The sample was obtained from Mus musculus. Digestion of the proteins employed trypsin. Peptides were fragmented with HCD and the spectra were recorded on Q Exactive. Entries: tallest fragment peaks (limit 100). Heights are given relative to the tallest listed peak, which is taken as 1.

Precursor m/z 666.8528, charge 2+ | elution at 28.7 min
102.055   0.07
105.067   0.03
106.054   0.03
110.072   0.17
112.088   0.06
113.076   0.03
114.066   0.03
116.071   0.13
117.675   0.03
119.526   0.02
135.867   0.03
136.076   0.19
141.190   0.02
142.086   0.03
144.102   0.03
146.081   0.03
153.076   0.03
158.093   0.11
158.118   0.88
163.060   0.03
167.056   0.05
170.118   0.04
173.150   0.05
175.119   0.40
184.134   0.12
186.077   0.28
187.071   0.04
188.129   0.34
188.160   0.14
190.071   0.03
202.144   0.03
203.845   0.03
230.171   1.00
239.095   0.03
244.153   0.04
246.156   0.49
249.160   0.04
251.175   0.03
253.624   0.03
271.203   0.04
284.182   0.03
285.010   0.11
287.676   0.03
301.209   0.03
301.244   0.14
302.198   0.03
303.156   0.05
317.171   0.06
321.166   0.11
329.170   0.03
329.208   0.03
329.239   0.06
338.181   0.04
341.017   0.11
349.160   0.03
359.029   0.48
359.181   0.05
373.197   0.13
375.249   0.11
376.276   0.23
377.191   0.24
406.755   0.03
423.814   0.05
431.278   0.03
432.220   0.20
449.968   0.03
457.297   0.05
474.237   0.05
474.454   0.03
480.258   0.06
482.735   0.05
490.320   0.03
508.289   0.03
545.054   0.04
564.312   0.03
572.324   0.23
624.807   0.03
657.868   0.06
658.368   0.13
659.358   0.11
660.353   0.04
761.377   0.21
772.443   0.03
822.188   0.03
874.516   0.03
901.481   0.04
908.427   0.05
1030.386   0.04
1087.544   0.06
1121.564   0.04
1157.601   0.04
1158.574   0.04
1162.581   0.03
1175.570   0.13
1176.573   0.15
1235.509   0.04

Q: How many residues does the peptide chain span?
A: 10 residues.

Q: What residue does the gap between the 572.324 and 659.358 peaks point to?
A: The residue matching the gap of 87.034 is serine (S), residue mass 87.032.

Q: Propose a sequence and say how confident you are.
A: {"[+229.1629]-VQDSLEGEAR": "confident"}

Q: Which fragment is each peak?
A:
102.055 → imm. E
112.088 → imm. R-NH3
158.093 → y1-NH3
175.119 → y1
230.171 → cleaved tag
246.156 → y2
301.244 → a1
329.239 → b1
432.220 → y4
457.297 → b2
572.324 → b3
659.358 → b4
761.377 → y7
772.443 → b5
901.481 → b6
1087.544 → b8
1158.574 → b9